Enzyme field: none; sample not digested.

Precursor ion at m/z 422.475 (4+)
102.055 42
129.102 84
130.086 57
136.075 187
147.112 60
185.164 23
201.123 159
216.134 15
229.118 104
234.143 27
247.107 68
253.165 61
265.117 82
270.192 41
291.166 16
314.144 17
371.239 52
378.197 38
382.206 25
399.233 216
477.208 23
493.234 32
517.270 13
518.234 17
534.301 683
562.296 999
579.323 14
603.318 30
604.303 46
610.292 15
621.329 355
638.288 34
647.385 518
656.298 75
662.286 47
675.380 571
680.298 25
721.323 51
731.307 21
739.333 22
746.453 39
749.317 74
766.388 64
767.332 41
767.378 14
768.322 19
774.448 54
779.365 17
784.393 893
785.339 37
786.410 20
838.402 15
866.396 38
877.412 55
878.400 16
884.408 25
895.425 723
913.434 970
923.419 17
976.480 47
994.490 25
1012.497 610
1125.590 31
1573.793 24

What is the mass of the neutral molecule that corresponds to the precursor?
Applying (m/z − 1.00728) × 4 yields 1685.871 Da.

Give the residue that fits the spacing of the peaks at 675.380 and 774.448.
The two peaks differ by 99.068; this matches valine (V), residue mass 99.068.

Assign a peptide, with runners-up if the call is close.
  IREYIVEYSRSGSK, probability 99%

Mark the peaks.
102.055,E immonium
129.102,y1-H2O
130.086,y1-NH3
136.075,Y immonium
147.112,y1
201.123,int(VE-CO)
216.134,y2-H2O
229.118,int(VE)
234.143,y2
253.165,b2-NH3
270.192,b2
291.166,y3
371.239,a3
378.197,y4
382.206,b3-NH3
399.233,b3
517.270,y5-NH3
534.301,y5
562.296,b4
603.318,y6-H2O
604.303,y6-NH3
621.329,y6
647.385,a5
675.380,b5
746.453,a6
766.388,y7-H2O
774.448,b6
784.393,y7
895.425,y8-H2O
913.434,y8
994.490,y9-H2O
1012.497,y9
1125.590,y10
1573.793,y13

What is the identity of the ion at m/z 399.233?
The ion b3 gives the peak at m/z 399.233; it corresponds to the first 3 residues (IRE), charge 1+.

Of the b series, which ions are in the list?
b2, b3, b4, b5 and b6.

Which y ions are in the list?
y1, y2, y3, y4, y5, y6, y7, y8, y9, y10 and y13.

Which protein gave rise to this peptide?
Sortilin-related receptor (SORL1, A0AAA9TD06), residues 1709 to 1722.